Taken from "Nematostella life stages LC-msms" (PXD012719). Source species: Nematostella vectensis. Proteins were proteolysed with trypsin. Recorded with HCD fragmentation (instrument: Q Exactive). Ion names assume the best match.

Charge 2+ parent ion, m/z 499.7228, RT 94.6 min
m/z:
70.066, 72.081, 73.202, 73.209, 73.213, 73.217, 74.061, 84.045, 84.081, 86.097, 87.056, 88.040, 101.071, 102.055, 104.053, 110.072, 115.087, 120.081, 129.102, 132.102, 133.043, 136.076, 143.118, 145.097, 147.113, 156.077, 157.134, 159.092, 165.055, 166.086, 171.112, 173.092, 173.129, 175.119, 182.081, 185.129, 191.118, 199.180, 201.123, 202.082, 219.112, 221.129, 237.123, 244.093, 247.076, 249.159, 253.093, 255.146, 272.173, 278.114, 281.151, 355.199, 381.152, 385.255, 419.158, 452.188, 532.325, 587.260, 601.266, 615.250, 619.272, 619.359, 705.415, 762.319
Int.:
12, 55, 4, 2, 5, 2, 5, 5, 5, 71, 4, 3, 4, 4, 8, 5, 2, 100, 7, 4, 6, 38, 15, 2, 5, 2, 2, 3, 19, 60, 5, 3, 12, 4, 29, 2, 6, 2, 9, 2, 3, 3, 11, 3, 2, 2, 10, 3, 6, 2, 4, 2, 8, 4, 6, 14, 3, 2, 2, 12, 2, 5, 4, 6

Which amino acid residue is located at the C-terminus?
F, phenylalanine.

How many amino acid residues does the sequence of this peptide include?
It has 8 residues.

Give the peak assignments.
166.086 y1, 237.123 y2, 253.093 b2, 381.152 b3, 452.188 b4, 615.250 b5, 762.319 b6, 219.112 y2-18, 88.040 a1, 587.260 a5, 84.045 imm Q-17, 101.071 imm Q, 110.072 imm H, 120.081 imm F, 136.076 imm Y

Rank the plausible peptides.
1. DHQAYFAF (near certain)

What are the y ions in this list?
y1 and y2.

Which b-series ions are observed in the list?
b2, b3, b4, b5 and b6.

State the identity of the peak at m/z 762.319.
The ion at m/z 762.319 is b6, corresponding to the first 6 residues (DHQAYF), charge 1+.

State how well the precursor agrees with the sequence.
The calculated m/z comes out at 499.7220, for an error of +1.7 ppm.